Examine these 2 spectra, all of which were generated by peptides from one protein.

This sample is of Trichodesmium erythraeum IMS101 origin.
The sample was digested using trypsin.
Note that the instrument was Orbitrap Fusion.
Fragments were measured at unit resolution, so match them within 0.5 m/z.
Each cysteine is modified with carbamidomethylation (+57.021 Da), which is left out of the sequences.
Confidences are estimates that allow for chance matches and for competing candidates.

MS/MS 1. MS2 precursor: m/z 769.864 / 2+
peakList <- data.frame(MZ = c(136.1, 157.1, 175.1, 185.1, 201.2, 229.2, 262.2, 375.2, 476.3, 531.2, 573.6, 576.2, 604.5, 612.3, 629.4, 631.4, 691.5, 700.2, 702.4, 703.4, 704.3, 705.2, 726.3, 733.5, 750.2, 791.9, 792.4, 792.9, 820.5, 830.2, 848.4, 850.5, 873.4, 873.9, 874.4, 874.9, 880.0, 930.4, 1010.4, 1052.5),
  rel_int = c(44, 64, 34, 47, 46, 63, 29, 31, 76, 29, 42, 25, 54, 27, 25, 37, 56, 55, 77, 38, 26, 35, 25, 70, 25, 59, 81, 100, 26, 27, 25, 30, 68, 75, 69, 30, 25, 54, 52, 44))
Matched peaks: 262.2 = y2 +DK, 375.2 = y3 +L, 476.3 = y4 +T, 703.4 = y6 +NL, 850.5 = y7 +F, 1052.5 = y9 +SD, 229.2 = b2 +LD, 201.2 = a2
Match: LDEESDFNLTLDK
Estimated confidence: firm, 99%
Other possibilities: nothing close

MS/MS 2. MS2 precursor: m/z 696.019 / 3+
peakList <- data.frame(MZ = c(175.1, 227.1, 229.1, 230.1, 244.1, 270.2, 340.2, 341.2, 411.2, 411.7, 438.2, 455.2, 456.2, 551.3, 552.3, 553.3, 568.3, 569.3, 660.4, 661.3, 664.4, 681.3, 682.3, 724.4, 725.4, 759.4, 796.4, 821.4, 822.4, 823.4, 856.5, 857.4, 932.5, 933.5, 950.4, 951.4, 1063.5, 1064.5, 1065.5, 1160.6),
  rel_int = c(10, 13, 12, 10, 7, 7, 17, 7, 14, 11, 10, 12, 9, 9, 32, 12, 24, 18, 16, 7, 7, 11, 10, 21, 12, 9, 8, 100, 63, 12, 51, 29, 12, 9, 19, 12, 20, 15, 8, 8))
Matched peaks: 175.1 = y1 +R, 552.3 = y4 +YTL, 724.4 = y6 +GD, 821.4 = y7 +P, 411.2 = y7++, 950.4 = y8 +E, 1063.5 = y9 +L, 229.1 = b2 +NN, 455.2 = b4 +PE, 568.3 = b5 +I, 681.3 = b6 +I, 796.4 = b7 +D, 270.2 = y2-H2O, 932.5 = y8-H2O, 438.2 = b4-NH3, 551.3 = b5-NH3, 664.4 = b6-NH3, 553.3 = y4 M+1, 725.4 = y6 M+1, 822.4 = y7 M+1, 951.4 = y8 M+1, 1064.5 = y9 M+1
Match: NNPEIIDQVLEPGDYTLR
Estimated confidence: firm, 99%
Other possibilities: nothing close

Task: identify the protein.
Peptidase-like (Tery_1892, Q114C6).

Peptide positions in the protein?
LDEESDFNLTLDK (44-56), NNPEIIDQVLEPGDYTLR (563-580).

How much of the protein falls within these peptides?
Out of 863 residues, 31; that is 4%.